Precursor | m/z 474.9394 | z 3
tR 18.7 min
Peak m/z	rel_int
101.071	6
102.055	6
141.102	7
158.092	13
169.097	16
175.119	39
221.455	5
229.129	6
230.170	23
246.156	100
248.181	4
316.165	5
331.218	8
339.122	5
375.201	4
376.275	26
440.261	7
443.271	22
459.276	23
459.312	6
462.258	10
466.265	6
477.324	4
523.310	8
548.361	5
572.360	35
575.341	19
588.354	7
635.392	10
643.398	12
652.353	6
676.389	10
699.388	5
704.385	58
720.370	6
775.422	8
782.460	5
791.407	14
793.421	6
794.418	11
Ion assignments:
572.360,b4
376.275,y1
459.276,b3
230.170,whole tag
643.398,b5
523.310,y2
588.354,y3-CH4SO
101.071,Imm-Q
652.353,y3
459.312,y2-CH4SO
102.055,Imm-E
Match: [+229.1629]-SAALAQEM[+15.9949]K[+229.1629]
Probability correct: 99%
Molecular formula: C55[13C]8H109N13[15N]2O19S
Monoisotopic mass: 1421.7954 Da
Precursor error: +0.7 ppm
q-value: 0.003
Residues the ladder does not order: S1-A3

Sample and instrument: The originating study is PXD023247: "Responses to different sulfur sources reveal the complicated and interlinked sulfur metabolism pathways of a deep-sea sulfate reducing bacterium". The sample is from Oceanidesulfovibrio marinus. Peptides were produced with trypsin as the protease. Fragmentation by HCD; spectra measured on Q Exactive Plus.